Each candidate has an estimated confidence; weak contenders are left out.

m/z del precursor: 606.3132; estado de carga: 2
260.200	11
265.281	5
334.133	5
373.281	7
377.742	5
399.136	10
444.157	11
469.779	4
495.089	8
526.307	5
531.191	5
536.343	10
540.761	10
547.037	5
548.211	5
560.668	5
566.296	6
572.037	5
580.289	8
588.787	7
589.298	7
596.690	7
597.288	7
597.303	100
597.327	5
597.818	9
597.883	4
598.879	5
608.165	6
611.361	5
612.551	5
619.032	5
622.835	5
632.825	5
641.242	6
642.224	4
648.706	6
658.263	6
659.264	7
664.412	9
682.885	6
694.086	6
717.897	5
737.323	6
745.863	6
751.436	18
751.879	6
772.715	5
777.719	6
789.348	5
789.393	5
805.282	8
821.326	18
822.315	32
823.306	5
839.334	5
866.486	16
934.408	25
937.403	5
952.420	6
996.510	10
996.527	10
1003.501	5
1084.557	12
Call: QSMNSQYLKL 99%
Calculated mass: 1210.6016 Da
Precursor mass error: +8.4 ppm
Matched intensity: 50%
Backbone bonds with an ion: 7 of 9
From protein: Lysosomal protective protein (Ctsa, P16675)
Protein's organism: Mus musculus
Neutral mass: 1210.612 Da
Peak annotations: 597.303 (precursor-H2O^2) | 822.315 (b7-NH3) | 934.408 (b8-H2O) | 751.436 (y6) | 821.326 (b7-H2O) | 444.157 (b4-NH3) | 260.200 (y2) | 536.343 (y4) | 996.510 (y8) | 540.761 (b9^2) | 664.412 (y5) | 373.281 (y3) | 658.263 (b6-H2O) | 952.420 (b8) | 548.211 (b5) | 839.334 (b7) | 531.191 (b5-NH3)

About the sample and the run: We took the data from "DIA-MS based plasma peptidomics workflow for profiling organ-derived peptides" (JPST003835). This sample is of Mus musculus origin. Sample conditions: material: liver; extract: endogenous peptide extract. Proteolytic digestion was not part of the sample preparation. Instrument for these spectra: timsTOF HT.